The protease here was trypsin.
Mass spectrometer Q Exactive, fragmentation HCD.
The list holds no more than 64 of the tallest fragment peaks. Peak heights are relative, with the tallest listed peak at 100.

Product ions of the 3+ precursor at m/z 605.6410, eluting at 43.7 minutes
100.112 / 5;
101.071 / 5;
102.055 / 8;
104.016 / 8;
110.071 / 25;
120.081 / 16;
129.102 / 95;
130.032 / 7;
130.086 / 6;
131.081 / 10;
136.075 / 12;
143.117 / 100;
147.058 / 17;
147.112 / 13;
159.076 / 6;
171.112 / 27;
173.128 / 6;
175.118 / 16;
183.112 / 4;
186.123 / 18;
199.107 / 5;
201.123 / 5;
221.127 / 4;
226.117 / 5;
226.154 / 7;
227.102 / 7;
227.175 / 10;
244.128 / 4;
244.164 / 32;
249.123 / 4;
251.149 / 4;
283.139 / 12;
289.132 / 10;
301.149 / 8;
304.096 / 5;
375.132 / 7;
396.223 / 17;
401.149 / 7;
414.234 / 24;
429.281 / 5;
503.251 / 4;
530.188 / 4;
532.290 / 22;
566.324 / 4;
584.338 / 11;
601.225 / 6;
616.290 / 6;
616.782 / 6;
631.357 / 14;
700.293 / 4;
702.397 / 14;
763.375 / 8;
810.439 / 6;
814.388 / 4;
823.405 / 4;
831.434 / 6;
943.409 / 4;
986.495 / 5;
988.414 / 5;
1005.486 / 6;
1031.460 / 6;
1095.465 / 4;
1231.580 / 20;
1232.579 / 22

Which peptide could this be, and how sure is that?
AVGDKLPEC(pam)EAVCGKPK (fairly confident)

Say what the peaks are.
ion	m/z
imm(E)	102.055
y1-18	129.102
y1-17	130.086
a2	143.117
y1	147.112
b2	171.112
y2-18	226.154
y2	244.164
internal CGK	289.132
internal GDK	301.149
internal C(pam)EA	375.132
internal PEC(pam)	401.149
internal GDKL	414.234
y4	429.281
y9^2	503.251
internal PEC(pam)E	530.188
y5	532.290
b6-18	566.324
b6	584.338
internal PEC(pam)EA	601.225
y11^2	616.290
y6	631.357
internal PEC(pam)EAV	700.293
y7	702.397
b8	810.439
y15-17^2	814.388
y8	831.434
y9	1005.486
y11	1231.580
y11 iso1	1232.579

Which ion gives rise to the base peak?
The peak at m/z 143.117 is assigned to a2, which represents the first 2 residues (AV), charge 1+, minus CO.

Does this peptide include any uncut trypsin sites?
The enzyme failed to cut after K5, giving a count of 1.